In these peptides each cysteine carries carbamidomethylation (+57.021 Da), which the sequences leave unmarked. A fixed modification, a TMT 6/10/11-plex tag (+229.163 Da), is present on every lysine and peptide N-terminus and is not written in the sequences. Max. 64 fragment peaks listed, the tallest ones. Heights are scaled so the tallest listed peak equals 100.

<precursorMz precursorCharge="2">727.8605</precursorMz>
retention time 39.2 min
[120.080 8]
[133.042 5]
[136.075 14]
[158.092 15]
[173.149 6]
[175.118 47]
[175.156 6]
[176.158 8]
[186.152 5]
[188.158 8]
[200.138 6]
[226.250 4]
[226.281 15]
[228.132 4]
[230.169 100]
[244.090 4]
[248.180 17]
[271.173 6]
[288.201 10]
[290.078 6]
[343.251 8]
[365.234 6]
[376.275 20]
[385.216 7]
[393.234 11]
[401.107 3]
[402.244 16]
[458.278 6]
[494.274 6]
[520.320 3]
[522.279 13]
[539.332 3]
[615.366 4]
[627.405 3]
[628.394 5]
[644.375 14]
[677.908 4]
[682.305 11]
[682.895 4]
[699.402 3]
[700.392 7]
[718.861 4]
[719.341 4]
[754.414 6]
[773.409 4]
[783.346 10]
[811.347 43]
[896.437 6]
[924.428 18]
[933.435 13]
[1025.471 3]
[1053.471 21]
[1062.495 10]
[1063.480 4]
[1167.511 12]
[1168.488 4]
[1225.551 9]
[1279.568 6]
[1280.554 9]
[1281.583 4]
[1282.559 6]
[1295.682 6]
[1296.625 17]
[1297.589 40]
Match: YECELENLR
Confidence in the match: secure
Modified residues: only the fixed ones | Elemental formula: C59[13C]4H100N15[15N]O21S | Calculated mass: 1453.7074 Da | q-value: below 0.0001 | Observed mass: 1453.706 Da | Residues the ladder does not order: none
Marked peaks: 133.042 (immonium C(cam)); 136.075 (immonium Y); 158.092 (y1-NH3); 175.118 (y1); 200.138 (int(NL-CO)); 228.132 (int(NL)); 230.169 (tag ion); 244.090 (int(EN)); 271.173 (y2-NH3); 288.201 (y2); 290.078 (int(EC)); 365.234 (a1); 385.216 (y3-NH3); 393.234 (b1); 402.244 (y3); 494.274 (a2); 522.279 (b2); 644.375 (y5); 682.305 (b3); 718.861 (precursor-H2O++); 719.341 (precursor-NH3++); 773.409 (y6); 783.346 (a4); 811.347 (b4); 896.437 (a5); 924.428 (b5); 933.435 (y7); 1025.471 (a6); 1053.471 (b6); 1062.495 (y8); 1167.511 (b7)

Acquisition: Sample from Homo sapiens. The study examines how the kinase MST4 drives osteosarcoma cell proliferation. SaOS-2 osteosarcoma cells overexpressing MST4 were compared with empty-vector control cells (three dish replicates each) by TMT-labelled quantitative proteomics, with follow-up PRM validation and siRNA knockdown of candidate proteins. Conditions of this sample: strain: SaOS-2; material: osteosarcoma cells; tmt mix: MST4 overexpression and empty vector control, three replicates each. Peptides were produced with trypsin as the protease. Mass spectrometer Orbitrap Fusion, fragmentation HCD.